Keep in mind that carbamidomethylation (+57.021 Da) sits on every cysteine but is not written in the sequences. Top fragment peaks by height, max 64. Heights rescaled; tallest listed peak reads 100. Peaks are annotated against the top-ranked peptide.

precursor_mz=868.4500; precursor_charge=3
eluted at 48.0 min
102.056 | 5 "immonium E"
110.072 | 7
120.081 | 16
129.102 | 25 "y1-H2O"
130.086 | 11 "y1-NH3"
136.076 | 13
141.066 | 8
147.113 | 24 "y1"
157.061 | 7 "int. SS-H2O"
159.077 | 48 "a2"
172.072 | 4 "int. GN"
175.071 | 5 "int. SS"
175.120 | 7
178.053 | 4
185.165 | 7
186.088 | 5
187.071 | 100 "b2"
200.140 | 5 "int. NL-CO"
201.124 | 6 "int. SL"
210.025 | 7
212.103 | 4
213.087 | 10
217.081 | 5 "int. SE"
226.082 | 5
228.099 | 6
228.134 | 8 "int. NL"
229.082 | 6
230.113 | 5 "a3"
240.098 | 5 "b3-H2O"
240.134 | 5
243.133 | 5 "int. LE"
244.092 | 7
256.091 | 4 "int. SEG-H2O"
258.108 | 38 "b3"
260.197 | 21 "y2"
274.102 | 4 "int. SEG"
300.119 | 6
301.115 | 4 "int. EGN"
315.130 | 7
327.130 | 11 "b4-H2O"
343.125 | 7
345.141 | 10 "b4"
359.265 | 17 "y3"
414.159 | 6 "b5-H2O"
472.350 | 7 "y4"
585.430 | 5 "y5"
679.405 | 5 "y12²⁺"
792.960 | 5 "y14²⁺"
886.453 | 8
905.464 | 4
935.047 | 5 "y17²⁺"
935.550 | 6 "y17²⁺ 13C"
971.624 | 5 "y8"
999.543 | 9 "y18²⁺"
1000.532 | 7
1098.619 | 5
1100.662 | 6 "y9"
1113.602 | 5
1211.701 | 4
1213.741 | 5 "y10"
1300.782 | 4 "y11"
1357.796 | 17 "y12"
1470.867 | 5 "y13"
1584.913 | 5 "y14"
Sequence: DAASSSSEGNLNLGSLEEKEIIVIK (0.99)
PTMs: none
Mass error: -2.1 ppm
Explained intensity: 73%
Protein match: A-kinase anchor protein 4 (AKAP4, Q5JQC9)
Position in protein: 59-83

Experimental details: Sample species: Homo sapiens. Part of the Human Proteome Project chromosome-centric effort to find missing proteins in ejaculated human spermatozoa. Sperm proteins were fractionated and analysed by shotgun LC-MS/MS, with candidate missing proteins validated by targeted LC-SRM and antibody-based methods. Sample conditions: material: ejaculated spermatozoa. Peptides were generated by digestion with trypsin. Peptides were fragmented with HCD.